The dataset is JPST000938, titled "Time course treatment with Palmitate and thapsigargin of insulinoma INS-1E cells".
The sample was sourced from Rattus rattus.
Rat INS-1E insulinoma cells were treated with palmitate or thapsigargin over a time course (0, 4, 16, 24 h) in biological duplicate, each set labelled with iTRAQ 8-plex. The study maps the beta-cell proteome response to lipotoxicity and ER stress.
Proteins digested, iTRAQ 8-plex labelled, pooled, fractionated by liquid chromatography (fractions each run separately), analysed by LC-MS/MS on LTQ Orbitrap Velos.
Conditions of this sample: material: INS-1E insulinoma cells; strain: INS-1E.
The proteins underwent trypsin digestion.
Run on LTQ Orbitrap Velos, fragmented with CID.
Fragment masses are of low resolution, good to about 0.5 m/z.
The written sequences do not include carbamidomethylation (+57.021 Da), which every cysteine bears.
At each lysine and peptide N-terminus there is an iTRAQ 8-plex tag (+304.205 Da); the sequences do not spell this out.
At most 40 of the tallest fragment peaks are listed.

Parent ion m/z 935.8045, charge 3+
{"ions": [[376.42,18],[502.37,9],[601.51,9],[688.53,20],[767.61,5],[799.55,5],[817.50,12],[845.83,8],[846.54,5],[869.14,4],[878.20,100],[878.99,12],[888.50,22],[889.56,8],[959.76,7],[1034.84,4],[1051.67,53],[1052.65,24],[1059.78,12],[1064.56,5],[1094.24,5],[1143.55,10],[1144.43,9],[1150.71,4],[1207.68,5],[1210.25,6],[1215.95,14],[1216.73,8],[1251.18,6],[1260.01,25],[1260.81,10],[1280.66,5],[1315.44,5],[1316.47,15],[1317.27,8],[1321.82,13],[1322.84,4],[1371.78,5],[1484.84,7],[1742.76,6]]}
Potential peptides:
1. APM[+15.9949]M[+15.9949]PLSCFLGNVYAESVDVIR (50%)
2. APM[+15.9949]M[+15.9949]PLSCFLGNVYAESVDVLR (50%)
Annotation (first sequence):
y4: 502.37
y5: 601.51
y6: 688.53
y7: 817.50
y8: 888.50
y9: 1051.67
y10: 1150.71
y12: 1321.82
y21++: 1215.95
b1: 376.42
b4: 767.61
b7: 1064.56
b9: 1371.78
b10: 1484.84
b13++: 878.20
b16++: 1059.78
b19++: 1210.25
b20++: 1260.01
b21++: 1316.47
y7-H2O: 799.55
b5-H2O: 846.54
b13-H2O++: 869.14
b18-H2O++: 1143.55
y8 M+1: 889.56
y9 M+1: 1052.65
y12 M+1: 1322.84